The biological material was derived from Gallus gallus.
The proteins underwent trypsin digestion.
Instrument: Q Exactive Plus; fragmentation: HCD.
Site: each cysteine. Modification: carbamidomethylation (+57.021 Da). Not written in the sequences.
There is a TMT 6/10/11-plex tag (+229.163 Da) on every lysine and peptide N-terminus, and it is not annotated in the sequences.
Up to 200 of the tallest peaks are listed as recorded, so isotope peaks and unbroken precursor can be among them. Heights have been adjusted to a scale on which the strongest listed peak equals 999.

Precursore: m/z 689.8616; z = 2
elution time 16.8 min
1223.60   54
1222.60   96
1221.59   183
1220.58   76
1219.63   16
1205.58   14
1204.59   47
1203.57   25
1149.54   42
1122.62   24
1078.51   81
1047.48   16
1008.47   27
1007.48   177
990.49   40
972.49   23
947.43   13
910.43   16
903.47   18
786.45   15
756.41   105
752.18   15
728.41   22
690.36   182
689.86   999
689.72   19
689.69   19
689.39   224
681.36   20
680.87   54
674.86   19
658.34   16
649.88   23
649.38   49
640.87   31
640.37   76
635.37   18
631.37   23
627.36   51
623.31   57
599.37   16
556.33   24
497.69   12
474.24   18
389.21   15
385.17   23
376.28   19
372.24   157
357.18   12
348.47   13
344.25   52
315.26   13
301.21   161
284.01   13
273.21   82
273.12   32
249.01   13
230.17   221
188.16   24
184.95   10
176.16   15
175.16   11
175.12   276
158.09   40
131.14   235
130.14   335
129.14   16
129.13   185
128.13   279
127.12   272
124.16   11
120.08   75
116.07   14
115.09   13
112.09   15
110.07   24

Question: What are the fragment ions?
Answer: parent²⁺ (689.86) | reporter (130.14) | reporter (128.13) | y1 (175.12) | reporter (127.12) | reporter (131.14) | intact tag (230.17) | reporter (129.13) | parent²⁺ iso1 (690.36) | y9 (1007.48) | b1 (301.21) | b2 (372.24) | b6 (756.41) | a1 (273.21) | y10 (1078.51) | immonium F (120.08) | y5 (623.31) | a2 (344.25) | b5 (627.36) | b10 (1204.59) | b8 (990.49) | y1-NH3 (158.09) | y2-NH3 (273.12) | b4 (556.33) | internal PSAE (385.17) | b8-H2O (972.49) | a6 (728.41) | b7 (903.47) | a5 (599.37) | reporter (129.14) | y8 (910.43) | immonium R-NH3 (112.09) | y3 (389.21) | b10 iso1 (1205.58)

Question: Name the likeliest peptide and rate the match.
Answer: AAPSAEFSVDR
Probability: 0.99

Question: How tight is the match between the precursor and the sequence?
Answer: The expected m/z is 689.8618, making the error -0.4 ppm.